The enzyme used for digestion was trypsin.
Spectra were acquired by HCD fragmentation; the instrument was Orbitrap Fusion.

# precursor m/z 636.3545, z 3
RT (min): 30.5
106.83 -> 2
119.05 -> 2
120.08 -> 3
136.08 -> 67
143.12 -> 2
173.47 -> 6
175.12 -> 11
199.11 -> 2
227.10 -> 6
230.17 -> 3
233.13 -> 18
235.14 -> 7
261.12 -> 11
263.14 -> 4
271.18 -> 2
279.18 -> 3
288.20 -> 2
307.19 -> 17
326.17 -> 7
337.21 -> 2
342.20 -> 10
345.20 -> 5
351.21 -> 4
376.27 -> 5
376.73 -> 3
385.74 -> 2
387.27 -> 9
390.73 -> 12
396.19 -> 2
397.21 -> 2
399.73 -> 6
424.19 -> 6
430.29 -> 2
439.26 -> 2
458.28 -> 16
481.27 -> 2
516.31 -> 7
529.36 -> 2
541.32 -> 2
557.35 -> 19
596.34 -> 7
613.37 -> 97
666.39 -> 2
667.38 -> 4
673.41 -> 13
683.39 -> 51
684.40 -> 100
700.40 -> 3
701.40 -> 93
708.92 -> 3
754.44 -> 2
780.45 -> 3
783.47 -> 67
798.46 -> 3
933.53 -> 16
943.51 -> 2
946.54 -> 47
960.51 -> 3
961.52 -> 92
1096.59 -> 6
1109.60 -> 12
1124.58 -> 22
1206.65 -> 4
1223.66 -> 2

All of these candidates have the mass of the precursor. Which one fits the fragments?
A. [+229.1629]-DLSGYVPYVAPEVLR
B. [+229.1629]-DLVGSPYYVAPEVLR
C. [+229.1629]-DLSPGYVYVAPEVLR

Candidate B. The matched b and y ions number 14 for A, 19 for B and 14 for C.

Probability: 99%
Fragment annotation: [(136.08, "Y immonium"), (175.12, "y1"), (199.11, "internal PE-CO"), (227.10, "internal PE"), (230.17, "intact tag"), (233.13, "internal PY-CO"), (235.14, "internal YV-CO"), (261.12, "internal PY"), (263.14, "internal YV"), (271.18, "y2-NH3"), (288.20, "y2"), (307.19, "y5 2+"), (326.17, "internal PEV"), (342.20, "internal EVL"), (345.20, "b1"), (387.27, "y3"), (397.21, "internal VAPE"), (424.19, "internal PYY"), (430.29, "a2"), (439.26, "internal PEVL"), (458.28, "b2"), (516.31, "y4"), (529.36, "a3"), (557.35, "b3"), (596.34, "y5-NH3"), (613.37, "y5"), (666.39, "y6-H2O"), (667.38, "y6-NH3"), (673.41, "a5"), (683.39, "b5-H2O"), (684.40, "y6"), (701.40, "b5"), (780.45, "b6-H2O"), (783.47, "y7"), (798.46, "b6"), (933.53, "a7"), (943.51, "b7-H2O"), (946.54, "y8"), (961.52, "b7"), (1096.59, "a8"), (1109.60, "y9"), (1124.58, "b8"), (1206.65, "y10"), (1223.66, "b9")]